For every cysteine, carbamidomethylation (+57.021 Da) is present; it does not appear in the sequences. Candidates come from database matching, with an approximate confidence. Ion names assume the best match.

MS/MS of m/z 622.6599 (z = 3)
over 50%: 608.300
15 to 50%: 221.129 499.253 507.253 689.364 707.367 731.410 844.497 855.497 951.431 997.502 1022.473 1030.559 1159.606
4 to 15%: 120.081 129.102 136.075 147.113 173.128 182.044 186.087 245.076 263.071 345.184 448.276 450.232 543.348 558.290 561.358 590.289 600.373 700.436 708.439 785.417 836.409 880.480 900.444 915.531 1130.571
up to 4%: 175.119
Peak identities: 175.119 y1; 450.232 y4; 507.253 y5; 608.300 y6; 707.367 y7; 836.409 y8; 951.431 y9; 1022.473 y10; 543.348 b5; 600.373 b6; 731.410 b7; 844.497 b8; 915.531 b9; 1030.559 b10; 1159.606 b11; 590.289 y6-18; 689.364 y7-18; 345.184 y7-18^2; 245.076 internal DE
Shortlist:
  KLTTVGMIADEVTGTSSR, 0.99
Modified residues: none
Calculated mass: 1864.9564 Da
Mass error: +0.8 ppm
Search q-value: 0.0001
Source protein: Neuroguidin (LOC113493464, A0A7E5VG46)
Residues: 261-278
Taxon: Trichoplusia ni
Precursor neutral mass: 1864.958 Da
Order not fixed by the main ion series: K1-V5, T15-S17

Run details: Species listed for the study: Spodoptera frugiperda and Trichoplusia ni. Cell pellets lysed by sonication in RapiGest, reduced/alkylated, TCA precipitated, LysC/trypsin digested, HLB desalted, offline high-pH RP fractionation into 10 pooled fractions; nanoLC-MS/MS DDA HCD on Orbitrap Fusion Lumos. Protease: trypsin. Fragments with a clear isotope pattern were recalculated as singly charged ions.